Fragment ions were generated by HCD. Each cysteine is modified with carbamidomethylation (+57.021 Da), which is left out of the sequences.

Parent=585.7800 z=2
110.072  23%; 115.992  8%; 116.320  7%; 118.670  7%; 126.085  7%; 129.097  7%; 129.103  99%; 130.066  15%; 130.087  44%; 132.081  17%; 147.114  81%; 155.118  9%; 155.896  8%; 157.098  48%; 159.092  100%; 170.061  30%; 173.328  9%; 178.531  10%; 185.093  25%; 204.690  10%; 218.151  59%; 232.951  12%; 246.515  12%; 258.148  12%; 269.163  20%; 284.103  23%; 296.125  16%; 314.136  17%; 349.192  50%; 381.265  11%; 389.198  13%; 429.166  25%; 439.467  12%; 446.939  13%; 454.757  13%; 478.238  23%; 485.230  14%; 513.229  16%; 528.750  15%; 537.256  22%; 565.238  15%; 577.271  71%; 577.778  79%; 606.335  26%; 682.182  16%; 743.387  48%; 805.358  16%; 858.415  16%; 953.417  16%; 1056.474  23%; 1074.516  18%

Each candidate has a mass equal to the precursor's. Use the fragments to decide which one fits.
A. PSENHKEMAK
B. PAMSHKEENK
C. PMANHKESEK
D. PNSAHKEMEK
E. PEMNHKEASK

It is A, PSENHKEMAK.

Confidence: probable, 90%
Annotation: {"imm(H)": 110.072, "y1-H2O": 129.103, "y1-NH3": 130.087, "y1": 147.114, "a2": 157.098, "b2": 185.093, "y2": 218.151, "int KE": 258.148, "b3-H2O": 296.125, "b3": 314.136, "y3": 349.192, "y4": 478.238, "y8-NH3 2+": 485.230, "y9-NH3 2+": 528.750, "y9 2+": 537.256, "b5": 565.238, "precursor-NH3 2+": 577.271, "precursor-NH3 2+ isotope": 577.778, "y5": 606.335, "y6": 743.387, "b7-NH3": 805.358, "b8": 953.417, "y9-NH3": 1056.474}